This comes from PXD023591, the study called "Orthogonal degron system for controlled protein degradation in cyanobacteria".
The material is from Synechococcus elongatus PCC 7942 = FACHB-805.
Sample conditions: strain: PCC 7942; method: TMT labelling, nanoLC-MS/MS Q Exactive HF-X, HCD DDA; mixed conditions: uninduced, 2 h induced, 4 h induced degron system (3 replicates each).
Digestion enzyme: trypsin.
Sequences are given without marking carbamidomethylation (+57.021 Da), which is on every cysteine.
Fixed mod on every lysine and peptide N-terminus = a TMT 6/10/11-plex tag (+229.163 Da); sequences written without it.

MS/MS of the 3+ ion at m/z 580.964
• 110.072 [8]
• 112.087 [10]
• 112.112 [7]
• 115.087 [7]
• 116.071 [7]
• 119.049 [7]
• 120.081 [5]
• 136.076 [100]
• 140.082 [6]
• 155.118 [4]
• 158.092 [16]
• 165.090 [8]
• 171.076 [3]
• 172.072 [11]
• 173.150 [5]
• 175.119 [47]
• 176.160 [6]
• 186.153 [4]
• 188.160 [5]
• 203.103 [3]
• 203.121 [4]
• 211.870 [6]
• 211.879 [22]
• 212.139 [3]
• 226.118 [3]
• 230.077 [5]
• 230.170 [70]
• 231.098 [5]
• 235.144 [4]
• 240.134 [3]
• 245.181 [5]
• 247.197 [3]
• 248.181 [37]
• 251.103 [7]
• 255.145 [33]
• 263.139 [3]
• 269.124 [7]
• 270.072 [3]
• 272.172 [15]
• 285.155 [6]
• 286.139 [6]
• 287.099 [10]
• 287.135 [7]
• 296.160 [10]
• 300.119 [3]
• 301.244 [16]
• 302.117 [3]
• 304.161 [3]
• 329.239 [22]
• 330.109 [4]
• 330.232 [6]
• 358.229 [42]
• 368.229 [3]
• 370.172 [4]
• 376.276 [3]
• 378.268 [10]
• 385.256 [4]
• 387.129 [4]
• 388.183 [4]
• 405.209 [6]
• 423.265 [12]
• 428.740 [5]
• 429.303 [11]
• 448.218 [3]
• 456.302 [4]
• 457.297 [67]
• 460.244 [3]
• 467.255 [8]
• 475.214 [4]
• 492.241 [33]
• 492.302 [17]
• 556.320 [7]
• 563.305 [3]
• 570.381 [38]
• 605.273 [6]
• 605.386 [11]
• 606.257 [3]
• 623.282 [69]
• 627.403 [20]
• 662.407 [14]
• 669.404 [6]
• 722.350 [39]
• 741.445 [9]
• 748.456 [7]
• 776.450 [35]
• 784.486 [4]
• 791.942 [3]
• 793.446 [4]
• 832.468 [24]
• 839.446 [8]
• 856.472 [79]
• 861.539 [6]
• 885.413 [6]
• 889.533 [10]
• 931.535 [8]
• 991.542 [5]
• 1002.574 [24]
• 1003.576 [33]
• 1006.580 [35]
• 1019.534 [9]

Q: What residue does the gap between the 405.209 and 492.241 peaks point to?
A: Between the peaks lies a gap of 87.032, matching serine (S), for which the residue mass is 87.032.

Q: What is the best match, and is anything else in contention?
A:
* QVLGNDYVMSTER [0.99]

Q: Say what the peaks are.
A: y1 175.119, y2 304.161, y3 405.209, y4 492.241, y5 623.282, y6 722.350, y7 885.413, b1 358.229, b2 457.297, b3 570.381, b4 627.403, b5 741.445, b6 856.472, b7 1019.534, y1-NH3 158.092, y2-NH3 287.135, y3-NH3 388.183, y4-NH3 475.214, y5-H2O 605.273, y5-NH3 606.257, b6-NH3 839.446, a1 330.232, a2 429.303, a7 991.542, internal-GN 172.072, internal-TE-CO 203.103, internal-ND 230.077, internal-TE 231.098, internal-YV-CO 235.144, internal-YV 263.139, internal-LGN 285.155, internal-GND 287.099, immonium R-NH3 112.087, immonium Y 136.076, cleaved tag 230.170
Another precursor seems to contribute: VYIGNLPR (2+, m/z 580.85): y2 272.172, y3 385.256, b2 492.302, y5 556.320, b3 605.386, b4 662.407, y6 669.404, b5 776.450, y7 832.468, b6 889.533